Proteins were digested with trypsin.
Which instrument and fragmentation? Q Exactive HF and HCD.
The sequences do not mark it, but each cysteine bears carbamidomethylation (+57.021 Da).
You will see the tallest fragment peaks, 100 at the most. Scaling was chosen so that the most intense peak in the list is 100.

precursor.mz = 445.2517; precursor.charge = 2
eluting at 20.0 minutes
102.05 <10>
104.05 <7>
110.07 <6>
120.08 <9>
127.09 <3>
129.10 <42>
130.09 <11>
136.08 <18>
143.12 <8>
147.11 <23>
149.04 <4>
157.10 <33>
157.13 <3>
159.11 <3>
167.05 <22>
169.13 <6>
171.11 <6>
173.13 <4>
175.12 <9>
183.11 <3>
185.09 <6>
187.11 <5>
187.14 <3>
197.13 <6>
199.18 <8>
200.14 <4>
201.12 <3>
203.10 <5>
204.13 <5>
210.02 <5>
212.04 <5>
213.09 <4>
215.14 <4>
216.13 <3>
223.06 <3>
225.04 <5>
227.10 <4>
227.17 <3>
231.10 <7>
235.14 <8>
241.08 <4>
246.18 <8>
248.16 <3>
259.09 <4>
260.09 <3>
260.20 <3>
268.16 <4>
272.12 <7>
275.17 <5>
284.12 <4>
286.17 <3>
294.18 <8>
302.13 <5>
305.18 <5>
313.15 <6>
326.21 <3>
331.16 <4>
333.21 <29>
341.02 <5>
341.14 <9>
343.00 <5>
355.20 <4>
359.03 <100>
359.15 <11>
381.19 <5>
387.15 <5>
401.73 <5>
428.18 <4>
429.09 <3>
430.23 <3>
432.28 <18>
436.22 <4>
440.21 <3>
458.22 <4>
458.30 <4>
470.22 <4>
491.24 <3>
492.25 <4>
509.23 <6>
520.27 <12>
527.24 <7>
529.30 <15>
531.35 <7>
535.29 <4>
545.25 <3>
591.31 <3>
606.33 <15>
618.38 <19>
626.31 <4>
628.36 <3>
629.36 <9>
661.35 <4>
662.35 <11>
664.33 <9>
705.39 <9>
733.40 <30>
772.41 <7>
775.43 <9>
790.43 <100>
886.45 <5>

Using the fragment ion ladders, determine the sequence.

Precursor record: m/z 445.2517 | charge 2+ | neutral mass 888.489 Da.

y ladder as read from the C-terminus, with water plus a proton (19.018) as the base:
y1 147.11: +128.09 = K
y2 246.18: +99.07 = V
y3 333.21: +87.03 = S
y4 432.28: +99.07 = V
y5 531.35: +99.07 = V
y6 618.38: +87.03 = S
y7 733.40: +115.02 = D
y8 790.43: +57.03 = G
Between the last y ion and the whole peptide (MH+): 99.07 = V

Series: b; read from: N-terminus; start: a proton (1.007):
b 157.10: +156.09 = tentatively R, or G + V, order unknown
b 272.12: +115.02 = D
b 359.15: +87.03 = S
b 458.22: +99.07 = V

Peptide match VGDSVVSVK; calc. mass 888.492 Da.

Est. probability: 0.99
Assigned peaks: a2 at 129.10; y1-NH3 at 130.09; y1 at 147.11; b2 at 157.10; y2 at 246.18; int(GDS) at 260.09; int(SVV-H2O) at 268.16; b3 at 272.12; int(DSV-H2O) at 284.12; int(SVV) at 286.17; int(DSV) at 302.13; a4 at 331.16; y3 at 333.21; b4-H2O at 341.14; b4 at 359.15; a5 at 430.23; y4 at 432.28; b5-H2O at 440.21; b5 at 458.22; y5 at 531.35; y6 at 618.38; b7-H2O at 626.31; y7 at 733.40; y8-H2O at 772.41; y8 at 790.43